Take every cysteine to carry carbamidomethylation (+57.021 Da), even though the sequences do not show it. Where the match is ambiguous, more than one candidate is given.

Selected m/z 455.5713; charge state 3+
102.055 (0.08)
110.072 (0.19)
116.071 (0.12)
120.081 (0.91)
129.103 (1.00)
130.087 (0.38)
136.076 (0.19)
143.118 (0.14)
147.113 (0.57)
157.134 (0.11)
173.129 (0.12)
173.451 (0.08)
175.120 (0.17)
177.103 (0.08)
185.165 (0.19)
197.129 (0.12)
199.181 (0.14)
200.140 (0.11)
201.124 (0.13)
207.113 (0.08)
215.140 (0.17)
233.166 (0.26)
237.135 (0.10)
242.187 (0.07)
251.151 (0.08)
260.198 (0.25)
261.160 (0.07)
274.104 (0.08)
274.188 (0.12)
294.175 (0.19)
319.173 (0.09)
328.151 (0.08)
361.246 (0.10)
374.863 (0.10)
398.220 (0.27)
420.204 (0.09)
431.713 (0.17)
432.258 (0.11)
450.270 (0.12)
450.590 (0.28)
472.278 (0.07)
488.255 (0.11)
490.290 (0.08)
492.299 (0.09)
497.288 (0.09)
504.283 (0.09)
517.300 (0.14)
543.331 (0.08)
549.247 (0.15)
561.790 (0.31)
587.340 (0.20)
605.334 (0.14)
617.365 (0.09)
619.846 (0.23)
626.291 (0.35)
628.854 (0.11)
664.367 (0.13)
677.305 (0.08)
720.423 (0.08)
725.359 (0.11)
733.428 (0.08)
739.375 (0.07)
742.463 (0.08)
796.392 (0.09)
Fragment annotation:
175.120: y1 +R
420.204: y3 +MN
549.247: y4 +E
677.305: y5 +Q
242.187: b2 +KL
504.283: b4 +DF
617.365: b5 +I
102.055: E immonium
120.081: F immonium
Peptide: KLDFIAQEMNR (prob. 50%) or KLDFLAQEMNR (prob. 50%)
Leucine and isoleucine cannot be told apart here.
Neutral mass: 1363.692 Da

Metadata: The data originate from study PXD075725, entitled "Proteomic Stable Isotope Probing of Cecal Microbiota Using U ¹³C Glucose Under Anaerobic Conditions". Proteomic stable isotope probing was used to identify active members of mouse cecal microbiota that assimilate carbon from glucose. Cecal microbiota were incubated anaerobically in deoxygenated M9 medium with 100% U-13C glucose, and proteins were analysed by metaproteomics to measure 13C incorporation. Sample conditions: organism: mouse cecal microbiota; treatment: 100% U-13C glucose labelling; medium: deoxygenated M9 medium with 0.3 g/L sodium thioglycolate; setting: anaerobic incubation. Peptides were produced with trypsin as the protease. Fragmentation by HCD; spectra measured on Orbitrap Fusion Lumos.